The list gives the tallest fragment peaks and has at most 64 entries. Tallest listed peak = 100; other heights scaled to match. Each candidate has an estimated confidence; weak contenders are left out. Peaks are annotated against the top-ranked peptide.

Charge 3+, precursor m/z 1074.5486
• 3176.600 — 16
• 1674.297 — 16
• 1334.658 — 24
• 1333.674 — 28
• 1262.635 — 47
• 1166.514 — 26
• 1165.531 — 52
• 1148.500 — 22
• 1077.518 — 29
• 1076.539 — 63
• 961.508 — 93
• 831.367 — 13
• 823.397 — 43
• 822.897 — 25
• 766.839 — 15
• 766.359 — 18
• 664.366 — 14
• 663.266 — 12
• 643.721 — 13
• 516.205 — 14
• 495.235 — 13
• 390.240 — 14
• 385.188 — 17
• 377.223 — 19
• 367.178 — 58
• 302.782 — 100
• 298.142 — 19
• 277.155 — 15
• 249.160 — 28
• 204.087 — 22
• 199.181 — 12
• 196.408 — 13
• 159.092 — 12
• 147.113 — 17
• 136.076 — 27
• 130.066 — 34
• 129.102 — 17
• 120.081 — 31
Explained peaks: 129.102: y1-H2O+ | 136.076: immonium Y | 147.113: y1+ | 159.092: immonium W | 249.160: a2+ | 277.155: b2+ | 298.142: internal PEA | 367.178: internal PWT-H2O | 377.223: y3+ | 385.188: internal PWT | 390.240: b3+ | 664.366: y6+ | 961.508: y9+ | 1076.539: y10+ | 1148.500: b10-NH3+ | 1165.531: b10+ | 1262.635: y12+ | 1333.674: y13+
Suggested sequence: YILEMSENNAPWTILLASVDPEATSVMVK
Assignment confidence: high
Chemical formula: C144H229N33O46S2
Error: +6.3 ppm
Backbone bonds with an ion: 10 of 28
Protein: Sidekick cell adhesion molecule 2 (Sdk2, A0A0G2K999)
Protein positions: 628-656
Organism: Rattus norvegicus
Observed mass: 3220.624 Da

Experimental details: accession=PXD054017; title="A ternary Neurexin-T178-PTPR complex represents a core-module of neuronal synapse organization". The study's record names Mus musculus and Rattus norvegicus. Digested with trypsin. Fragmented by HCD.